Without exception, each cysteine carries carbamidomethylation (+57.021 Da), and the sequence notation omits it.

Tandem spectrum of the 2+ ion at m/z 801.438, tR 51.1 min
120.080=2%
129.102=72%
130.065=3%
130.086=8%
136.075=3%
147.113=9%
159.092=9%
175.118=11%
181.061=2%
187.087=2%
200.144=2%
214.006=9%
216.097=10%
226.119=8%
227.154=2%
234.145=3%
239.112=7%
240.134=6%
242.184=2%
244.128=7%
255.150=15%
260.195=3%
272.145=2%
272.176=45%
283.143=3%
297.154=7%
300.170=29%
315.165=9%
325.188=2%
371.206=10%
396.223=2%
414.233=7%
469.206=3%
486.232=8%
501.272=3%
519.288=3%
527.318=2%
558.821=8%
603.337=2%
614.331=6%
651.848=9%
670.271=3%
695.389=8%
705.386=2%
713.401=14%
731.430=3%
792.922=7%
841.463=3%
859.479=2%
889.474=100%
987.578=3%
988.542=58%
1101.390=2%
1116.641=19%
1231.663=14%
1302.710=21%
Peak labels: y1 +R at 175.118; y5 at 519.288; y7 +SV at 705.386; y9 +SP at 889.474; y10 +V at 988.542; y11 +K at 1116.641; y11^2 at 558.821; y12 +D at 1231.663; y13 +A at 1302.710; y13^2 at 651.848; b2 +WL at 300.170; b3 +A at 371.206; b4 +D at 486.232; b5 +K at 614.331; b6 +V at 713.401; y5-H2O at 501.272; b6-H2O at 695.389; a2 at 272.176; precursor-NH3^2 at 792.922; internal DK at 244.128; internal ADK at 315.165; internal ADKV at 414.233; immonium W at 159.092
Call: WLADKVSPSVASSVR
Probability correct: 0.99
Could also be: n/a
Elemental formula: C71H116N20O22
Theoretical neutral mass: 1600.8573 Da
Share of listed intensity explained: 66%
Bond coverage: 8 of 14
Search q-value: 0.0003
Neutral mass: 1600.861 Da
Order not shown by the fragments: W1-L2, S7-P8, S9-V10, A11-V14

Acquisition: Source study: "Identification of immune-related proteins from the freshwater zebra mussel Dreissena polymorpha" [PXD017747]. Biological source: Dreissena polymorpha. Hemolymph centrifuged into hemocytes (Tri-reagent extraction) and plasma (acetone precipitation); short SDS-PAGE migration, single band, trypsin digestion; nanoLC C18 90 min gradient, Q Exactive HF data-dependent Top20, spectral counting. Peptides were produced with trypsin as the protease. Instrument = Q Exactive HF.